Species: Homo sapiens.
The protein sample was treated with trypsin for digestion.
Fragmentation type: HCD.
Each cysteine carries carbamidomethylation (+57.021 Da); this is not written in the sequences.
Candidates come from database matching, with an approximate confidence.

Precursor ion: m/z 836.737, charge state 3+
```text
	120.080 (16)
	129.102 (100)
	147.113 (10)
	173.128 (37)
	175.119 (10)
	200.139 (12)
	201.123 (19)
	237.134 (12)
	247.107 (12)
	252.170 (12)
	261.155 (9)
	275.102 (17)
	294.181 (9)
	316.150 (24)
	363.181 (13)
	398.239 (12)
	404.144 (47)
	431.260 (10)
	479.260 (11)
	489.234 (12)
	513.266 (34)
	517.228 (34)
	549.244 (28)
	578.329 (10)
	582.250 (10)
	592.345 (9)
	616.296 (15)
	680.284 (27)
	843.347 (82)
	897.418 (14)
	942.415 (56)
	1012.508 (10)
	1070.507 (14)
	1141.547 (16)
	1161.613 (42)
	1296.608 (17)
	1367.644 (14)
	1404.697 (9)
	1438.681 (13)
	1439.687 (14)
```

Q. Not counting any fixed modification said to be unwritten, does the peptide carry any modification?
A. Yes, as follows: cyclisation to pyroglutamate on the N-terminus.

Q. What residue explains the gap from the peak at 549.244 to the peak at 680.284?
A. A difference of 131.040 is observed; it matches methionine (M), residue mass 131.040.

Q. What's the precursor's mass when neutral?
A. 2507.189 Da = 3 × (m/z − 1.00728).

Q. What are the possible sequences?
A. (pyro)-QYELVVHTDIDAAKVYMGEMGR
ID confidence: 99%
Alternative assignments: n/a

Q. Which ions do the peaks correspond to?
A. 175.119 y1, 363.181 y3, 549.244 y5, 680.284 y6, 843.347 y7, 942.415 y8, 1070.507 y9, 1141.547 y10, 897.418 y16^2, 275.102 b2, 404.144 b3, 517.228 b4, 616.296 b5, 1296.608 b11, 1367.644 b12, 1438.681 b13, 247.107 a2, 489.234 a4, 200.139 AK internal, 237.134 VH internal, 1439.687 b13 iso1

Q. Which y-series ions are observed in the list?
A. y1, y3, y5, y6, y7, y8, y9, y10 and y16.

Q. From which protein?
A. NADPH--cytochrome P450 reductase (POR, P16435), residues 244 to 265.